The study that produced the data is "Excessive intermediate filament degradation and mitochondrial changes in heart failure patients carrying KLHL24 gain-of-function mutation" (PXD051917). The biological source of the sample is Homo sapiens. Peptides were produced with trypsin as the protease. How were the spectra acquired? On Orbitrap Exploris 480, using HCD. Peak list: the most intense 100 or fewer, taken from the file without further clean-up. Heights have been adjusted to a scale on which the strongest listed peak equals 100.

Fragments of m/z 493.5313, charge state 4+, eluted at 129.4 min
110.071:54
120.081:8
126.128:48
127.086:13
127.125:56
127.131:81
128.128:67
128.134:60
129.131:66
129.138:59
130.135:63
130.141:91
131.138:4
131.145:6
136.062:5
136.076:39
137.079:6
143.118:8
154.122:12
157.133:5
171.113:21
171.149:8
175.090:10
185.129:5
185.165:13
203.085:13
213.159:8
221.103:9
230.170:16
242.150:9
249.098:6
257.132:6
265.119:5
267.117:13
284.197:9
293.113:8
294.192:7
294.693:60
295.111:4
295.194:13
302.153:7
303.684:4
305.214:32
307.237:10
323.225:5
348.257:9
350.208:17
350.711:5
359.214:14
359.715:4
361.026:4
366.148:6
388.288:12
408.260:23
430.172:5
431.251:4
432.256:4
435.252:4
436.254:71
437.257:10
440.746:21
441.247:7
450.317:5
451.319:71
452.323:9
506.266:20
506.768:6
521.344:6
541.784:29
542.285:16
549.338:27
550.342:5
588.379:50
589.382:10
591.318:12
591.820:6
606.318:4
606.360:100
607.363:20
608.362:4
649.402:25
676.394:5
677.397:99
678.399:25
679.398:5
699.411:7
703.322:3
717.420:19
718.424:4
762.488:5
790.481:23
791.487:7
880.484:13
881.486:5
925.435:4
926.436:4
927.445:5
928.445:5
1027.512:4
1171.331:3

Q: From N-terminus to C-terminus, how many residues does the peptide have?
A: The peptide is 12 residues long.

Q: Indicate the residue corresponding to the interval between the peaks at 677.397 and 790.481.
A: Measured gap 113.084 versus residue mass 113.084: a match to leucine or isoleucine (L/I).

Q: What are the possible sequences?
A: (tmtpro)-MLGALVAMYEHK(tmtpro)
Estimated probability: 99%

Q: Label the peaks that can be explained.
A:
  110.07 immonium H
  126.13 reporter ion
  127.13 reporter ion
  127.13 reporter ion
  128.13 reporter ion
  128.13 reporter ion
  129.13 reporter ion
  129.14 reporter ion
  130.14 reporter ion
  130.14 reporter ion
  131.14 reporter ion
  131.15 reporter ion
  136.08 immonium Y
  137.08 immonium Y isotope
  143.12 int. LG-28
  157.13 int. AL-28
  171.11 int. LG
  175.09 int. AM-28
  185.13 int. AL
  185.17 int. LV-28
  203.09 int. AM
  213.16 int. LV
  242.15 int. LGA
  265.12 int. YE-28
  267.12 int. MY-28
  284.20 int. ALV
  293.11 int. YE
  294.69 y2^2+
  295.11 int. MY
  295.19 y2^2+ isotope
  302.15 int. VAM
  305.21 intact tag
  350.21 y3-18^2+
  350.71 y3-18^2+ isotope
  359.21 y3^2+
  359.72 y3^2+ isotope
  366.15 int. AMY
  408.26 a1
  430.17 int. YEH
  436.25 b1
  437.26 b1 isotope
  440.75 y4^2+
  441.25 y4^2+ isotope
  451.32 y1
  452.32 y1 isotope
  506.27 y5^2+
  506.77 y5^2+ isotope
  521.34 a2
  541.78 y6^2+
  542.29 y6^2+ isotope
  549.34 b2
  550.34 b2 isotope
  588.38 y2
  589.38 y2 isotope
  591.32 y7^2+
  591.82 y7^2+ isotope
  606.36 b3
  607.36 b3 isotope
  608.36 b3 2nd isotope
  649.40 a4
  677.40 b4
  678.40 b4 isotope
  679.40 b4 2nd isotope
  699.41 y3-18
  717.42 y3
  718.42 y3 isotope
  762.49 a5
  790.48 b5
  791.49 b5 isotope
  880.48 y4
  881.49 y4 isotope

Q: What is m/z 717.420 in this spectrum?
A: For m/z 717.420, the assignment is y3: the last 3 residues (EHK), charge 1+.

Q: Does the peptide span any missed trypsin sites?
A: Zero.

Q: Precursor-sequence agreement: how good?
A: The computed m/z is 493.5317; the error is therefore -0.9 ppm.

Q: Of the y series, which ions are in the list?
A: y1, y2, y3, y4, y5, y6 and y7.